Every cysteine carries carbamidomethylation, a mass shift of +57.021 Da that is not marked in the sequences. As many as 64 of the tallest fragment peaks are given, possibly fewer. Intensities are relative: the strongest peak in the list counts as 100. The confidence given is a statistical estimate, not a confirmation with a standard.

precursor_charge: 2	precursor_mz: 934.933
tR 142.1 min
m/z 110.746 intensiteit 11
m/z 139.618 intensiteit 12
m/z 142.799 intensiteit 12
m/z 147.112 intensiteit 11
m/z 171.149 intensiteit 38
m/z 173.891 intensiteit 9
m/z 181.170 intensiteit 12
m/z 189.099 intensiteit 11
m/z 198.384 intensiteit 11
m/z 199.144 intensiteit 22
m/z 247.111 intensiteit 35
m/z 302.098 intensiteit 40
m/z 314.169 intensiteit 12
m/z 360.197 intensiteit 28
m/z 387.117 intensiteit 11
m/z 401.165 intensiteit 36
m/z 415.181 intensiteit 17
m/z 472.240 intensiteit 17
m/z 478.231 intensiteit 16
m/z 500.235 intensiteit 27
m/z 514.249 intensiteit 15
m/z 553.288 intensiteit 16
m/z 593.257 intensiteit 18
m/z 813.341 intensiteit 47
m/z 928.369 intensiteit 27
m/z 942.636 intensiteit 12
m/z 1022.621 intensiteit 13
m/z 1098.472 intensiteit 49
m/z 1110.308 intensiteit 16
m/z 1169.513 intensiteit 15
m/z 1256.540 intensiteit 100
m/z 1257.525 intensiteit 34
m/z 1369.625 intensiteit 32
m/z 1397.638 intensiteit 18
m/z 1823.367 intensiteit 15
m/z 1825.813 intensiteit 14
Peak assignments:
y(12): 1256.540
y(10): 1098.472
y(7): 813.341
int. DDA: 302.098
a(2): 171.149
int. VDDA: 401.165
y(13): 1369.625
y(8): 928.369
b(5): 500.235
b(2): 199.144
y(5): 593.257
int. DDAI: 415.181
a(5): 472.240
y(4): 478.231
y(11): 1169.513
b(3): 314.169
y(1): 147.112
Possible identities:
1. VVDDAISAGIDGYDAEMK (confident, 99%)
Modifications: none | Calculated mass: 1867.8510 Da | Share of listed intensity explained: 63%

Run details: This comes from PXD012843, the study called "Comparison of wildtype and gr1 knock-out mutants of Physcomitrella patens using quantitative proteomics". The sample was prepared from Physcomitrium patens. The sample: material: protonema; treatment: high light; time: 1 h; mixed genotypes: wild type background (plastid roGFP2 sensor line) and gr1 knockout. Protein digestion was performed with trypsin. Instrument: Q Exactive, HCD.